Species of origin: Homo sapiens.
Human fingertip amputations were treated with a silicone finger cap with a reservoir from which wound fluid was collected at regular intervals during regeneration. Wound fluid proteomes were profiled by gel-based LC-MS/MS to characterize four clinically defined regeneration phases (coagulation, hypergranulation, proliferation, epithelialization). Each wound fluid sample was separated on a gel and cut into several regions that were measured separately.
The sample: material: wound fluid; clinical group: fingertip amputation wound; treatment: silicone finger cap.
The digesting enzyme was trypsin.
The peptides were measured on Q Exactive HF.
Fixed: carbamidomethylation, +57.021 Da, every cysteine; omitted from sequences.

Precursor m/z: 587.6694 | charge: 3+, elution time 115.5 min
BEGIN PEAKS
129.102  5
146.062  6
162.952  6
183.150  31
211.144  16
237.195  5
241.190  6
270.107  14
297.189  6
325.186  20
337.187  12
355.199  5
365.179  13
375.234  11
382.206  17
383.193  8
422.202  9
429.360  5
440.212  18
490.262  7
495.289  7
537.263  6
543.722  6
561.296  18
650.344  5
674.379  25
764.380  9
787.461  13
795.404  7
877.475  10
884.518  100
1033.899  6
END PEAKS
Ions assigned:
* 375.234 = y3 +VTR
* 490.262 = y4 +D
* 561.296 = y5 +A
* 674.379 = y6 +L
* 787.461 = y7 +L
* 884.518 = y8 +P
* 270.107 = b3 +[+26.0157]-EGG
* 383.193 = b4 +L
* 440.212 = b5 +G
* 537.263 = b6 +P
* 650.344 = b7 +L
* 764.380 = b8 +N
* 877.475 = b9 +I
* 365.179 = b4-H2O
* 422.202 = b5-H2O
* 355.199 = a4
* 183.150 = int(PL-CO)
* 211.144 = int(PL)
* 325.186 = int(PLN)
* 382.206 = int(GPLN)
Sequence: [+26.0157]-EGGLGPLNIPLLADVTR (good, 85%)
Monoisotopic mass: 1759.9832 Da; Precursor error: +1.8 ppm; Bonds covered: 12 of 16; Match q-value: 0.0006; Protein: Peroxiredoxin-2 (PRDX2, P32119); Position in protein: 93-109; Observed mass: 1759.986 Da